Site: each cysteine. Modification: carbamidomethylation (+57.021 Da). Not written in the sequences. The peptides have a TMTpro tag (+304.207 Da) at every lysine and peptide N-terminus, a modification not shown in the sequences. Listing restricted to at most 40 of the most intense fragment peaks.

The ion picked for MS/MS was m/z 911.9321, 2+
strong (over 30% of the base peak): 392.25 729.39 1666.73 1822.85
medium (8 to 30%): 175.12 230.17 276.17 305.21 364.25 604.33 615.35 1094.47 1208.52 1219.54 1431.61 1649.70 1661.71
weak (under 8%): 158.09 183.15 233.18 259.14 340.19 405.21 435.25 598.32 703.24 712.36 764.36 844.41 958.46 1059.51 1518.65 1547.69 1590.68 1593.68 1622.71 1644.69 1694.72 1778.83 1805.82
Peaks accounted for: prec = 1822.85, y(6) = 729.39, b(1) = 392.25, y(2) = 276.17, y(12) = 1431.61, y(10) = 1219.54, b(7) = 1094.47, b(3) = 604.33, y(1) = 175.12, y(5) = 615.35, a(1) = 364.25, b(8) = 1208.52, tag ion = 305.21, y(6)-NH3 = 712.36, y(5)-NH3 = 598.32, int(PLE) = 340.19, y(1)-NH3 = 158.09, y(8) = 958.46, y(9) = 1059.51, b(4) = 764.36, y(2)-NH3 = 259.14, y(7) = 844.41, y(3) = 405.21, int(PDCTND) = 703.24, b(11) = 1547.69
Top candidate: SPDCTNDNPLETR [0.99]
Mods: only the fixed ones
Elemental formula: C67[13C]7H120N20[15N]2O29S
Calculated monoisotopic mass: 1821.8488 Da
Bonds covered: 10 of 12
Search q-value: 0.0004
Taxon: Python bivittatus
Observed mass: 1821.850 Da

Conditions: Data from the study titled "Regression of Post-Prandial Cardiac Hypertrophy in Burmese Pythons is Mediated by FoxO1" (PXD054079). The sample material stems from Python bivittatus. Sample conditions: material: heart ventricle tissue; mixed: pooled feeding timepoints (TMT multiplex). The sample was digested using trypsin. Mass spectrometer: Q Exactive HF-X. Where isotope peaks gave a fragment's charge, it was converted to its singly charged m/z.